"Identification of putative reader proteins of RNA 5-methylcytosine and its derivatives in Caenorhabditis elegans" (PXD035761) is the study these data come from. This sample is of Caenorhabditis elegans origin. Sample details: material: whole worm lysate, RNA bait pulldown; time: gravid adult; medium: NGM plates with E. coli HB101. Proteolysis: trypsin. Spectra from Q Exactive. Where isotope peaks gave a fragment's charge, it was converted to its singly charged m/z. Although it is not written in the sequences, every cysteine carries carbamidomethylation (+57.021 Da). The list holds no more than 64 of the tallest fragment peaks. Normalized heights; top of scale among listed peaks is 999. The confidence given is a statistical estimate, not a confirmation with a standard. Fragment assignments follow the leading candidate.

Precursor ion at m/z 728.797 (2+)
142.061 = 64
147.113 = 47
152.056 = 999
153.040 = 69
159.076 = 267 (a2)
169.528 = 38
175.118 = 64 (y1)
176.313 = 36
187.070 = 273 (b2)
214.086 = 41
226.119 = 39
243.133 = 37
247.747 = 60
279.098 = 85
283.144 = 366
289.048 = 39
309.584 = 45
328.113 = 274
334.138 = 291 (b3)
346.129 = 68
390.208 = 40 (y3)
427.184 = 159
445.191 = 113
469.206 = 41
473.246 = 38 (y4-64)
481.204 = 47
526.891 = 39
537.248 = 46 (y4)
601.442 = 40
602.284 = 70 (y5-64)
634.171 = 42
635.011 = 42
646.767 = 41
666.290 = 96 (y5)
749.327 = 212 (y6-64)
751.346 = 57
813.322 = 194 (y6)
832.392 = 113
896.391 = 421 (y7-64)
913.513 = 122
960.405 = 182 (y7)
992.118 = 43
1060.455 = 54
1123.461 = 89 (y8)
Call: GEFYFM(ox)EM(ox)NTR (almost certain)
Theoretical neutral mass: 1455.5799 Da
Matched intensity: 41%
From protein: Methylcrotonoyl-CoA carboxylase subunit alpha, mitochondrial (mccc-1, O45430)
Position in protein: 299-309
Protein's organism: Caenorhabditis elegans
Order not fixed by the main ion series: G1-E2, N9-T10